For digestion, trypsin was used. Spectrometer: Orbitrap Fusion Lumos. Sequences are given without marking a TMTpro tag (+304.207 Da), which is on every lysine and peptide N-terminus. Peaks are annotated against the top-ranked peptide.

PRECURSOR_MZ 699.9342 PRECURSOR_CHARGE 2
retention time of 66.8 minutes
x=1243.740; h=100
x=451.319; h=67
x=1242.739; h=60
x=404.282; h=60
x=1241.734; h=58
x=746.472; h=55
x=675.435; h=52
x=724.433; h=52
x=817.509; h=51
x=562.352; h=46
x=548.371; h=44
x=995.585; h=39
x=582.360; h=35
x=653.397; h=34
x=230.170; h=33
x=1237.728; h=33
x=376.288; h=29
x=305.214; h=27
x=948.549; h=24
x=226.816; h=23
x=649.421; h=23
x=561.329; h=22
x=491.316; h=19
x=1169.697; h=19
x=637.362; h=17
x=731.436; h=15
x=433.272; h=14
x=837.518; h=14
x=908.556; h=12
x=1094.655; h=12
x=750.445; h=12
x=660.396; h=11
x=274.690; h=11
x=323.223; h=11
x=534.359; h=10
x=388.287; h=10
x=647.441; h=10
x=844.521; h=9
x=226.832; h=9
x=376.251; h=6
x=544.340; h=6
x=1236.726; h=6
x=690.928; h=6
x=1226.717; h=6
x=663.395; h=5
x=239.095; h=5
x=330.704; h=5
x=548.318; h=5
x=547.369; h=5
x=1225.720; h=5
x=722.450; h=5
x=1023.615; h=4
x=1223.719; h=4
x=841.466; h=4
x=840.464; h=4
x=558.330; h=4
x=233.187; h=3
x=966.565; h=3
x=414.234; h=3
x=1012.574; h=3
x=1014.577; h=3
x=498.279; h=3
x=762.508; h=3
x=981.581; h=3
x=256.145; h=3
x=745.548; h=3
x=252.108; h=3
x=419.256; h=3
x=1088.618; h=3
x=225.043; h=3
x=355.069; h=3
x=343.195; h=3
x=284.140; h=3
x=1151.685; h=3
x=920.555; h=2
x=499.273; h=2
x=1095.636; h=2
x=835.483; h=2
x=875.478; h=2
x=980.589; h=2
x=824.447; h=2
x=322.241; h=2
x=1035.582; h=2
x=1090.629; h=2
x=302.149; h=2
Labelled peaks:
451.32	y1
582.36	y2
653.40	y3
724.43	y4
837.52	y5
908.56	y6
995.59	y7
404.28	b1
491.32	b2
562.35	b3
675.44	b4
746.47	b5
817.51	b6
948.55	b7
544.34	b3-H2O
376.29	a1
534.36	a3
647.44	a4
920.56	a7
690.93	p-H2O^2+
343.20	int SAIA
305.21	tag ion
Peptide matches:
#1 VSAIAAMK [0.99]
Mods: only the fixed ones | Molecular formula: C50[13C]14H113N11[15N]4O16S | Mass error: -1.6 ppm | Explained intensity: 49% | Backbone bonds with an ion: 7 of 7 | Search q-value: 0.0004 | Precursor neutral mass: 1397.854 Da